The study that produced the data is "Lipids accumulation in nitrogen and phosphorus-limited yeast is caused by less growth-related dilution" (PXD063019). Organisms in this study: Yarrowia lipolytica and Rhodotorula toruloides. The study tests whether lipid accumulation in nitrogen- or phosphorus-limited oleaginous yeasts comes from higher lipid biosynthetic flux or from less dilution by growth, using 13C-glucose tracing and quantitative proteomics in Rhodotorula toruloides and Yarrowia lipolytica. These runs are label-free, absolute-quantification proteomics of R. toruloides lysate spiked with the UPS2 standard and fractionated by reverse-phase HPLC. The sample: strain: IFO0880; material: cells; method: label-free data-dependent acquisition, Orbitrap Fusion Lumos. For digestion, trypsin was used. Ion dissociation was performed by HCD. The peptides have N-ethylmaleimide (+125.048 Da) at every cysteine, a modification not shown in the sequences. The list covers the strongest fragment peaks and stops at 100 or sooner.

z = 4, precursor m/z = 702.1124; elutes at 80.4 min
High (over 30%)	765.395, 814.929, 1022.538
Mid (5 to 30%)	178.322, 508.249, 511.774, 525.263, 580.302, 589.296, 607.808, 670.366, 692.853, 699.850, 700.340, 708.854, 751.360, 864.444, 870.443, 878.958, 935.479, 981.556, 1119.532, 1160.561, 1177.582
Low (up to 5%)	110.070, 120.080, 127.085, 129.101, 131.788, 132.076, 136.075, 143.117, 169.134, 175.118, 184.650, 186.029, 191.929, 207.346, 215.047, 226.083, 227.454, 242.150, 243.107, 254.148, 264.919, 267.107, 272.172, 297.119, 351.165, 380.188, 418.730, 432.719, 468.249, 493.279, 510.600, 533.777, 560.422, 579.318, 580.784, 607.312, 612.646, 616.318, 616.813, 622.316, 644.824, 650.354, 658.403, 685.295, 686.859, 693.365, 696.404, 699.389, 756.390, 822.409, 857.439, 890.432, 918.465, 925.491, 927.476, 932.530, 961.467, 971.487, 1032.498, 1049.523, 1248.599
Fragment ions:
175.12 → y1 +R
272.17 → y2 +P
699.39 → y5 +QWI
925.49 → y7 +PE
1022.54 → y8 +P
511.77 → y8 2+
580.30 → y9 2+ +H
644.82 → y10 2+ +E
708.85 → y11 2+ +Q
765.40 → y12 2+ +I
510.60 → y12 3+
814.93 → y13 2+ +V
878.96 → y14 2+ +Q
971.49 → y16 2+ +AN
607.31 → y20 4+
380.19 → b3 +LEH
493.28 → b4 +I
622.32 → b5 +E
751.36 → b6 +E
864.44 → b7 +L
935.48 → b8 +A
468.25 → b8 2+
1049.52 → b9 +N
525.26 → b9 2+
1177.58 → b10 +Q
589.30 → b10 2+
699.85 → y11-H2O 2+
700.34 → y11-NH3 2+
756.39 → y12-H2O 2+
870.44 → y14-NH3 2+
927.48 → y15-NH3 2+
1032.50 → b9-NH3
1160.56 → b10-NH3
580.78 → b10-NH3 2+
686.86 → b12-NH3 2+
242.15 → internal IQ
243.11 → internal NQ
267.11 → internal EH
508.25 → internal IQEH
110.07 → H immonium
Putative IDs: {"LEHIEELANQVIQEHPPEQWIPR": 0.99}
Mods: none
Formula: C126H193N35O38
Bonds covered: 17 of 22
Measured neutral mass: 2804.420 Da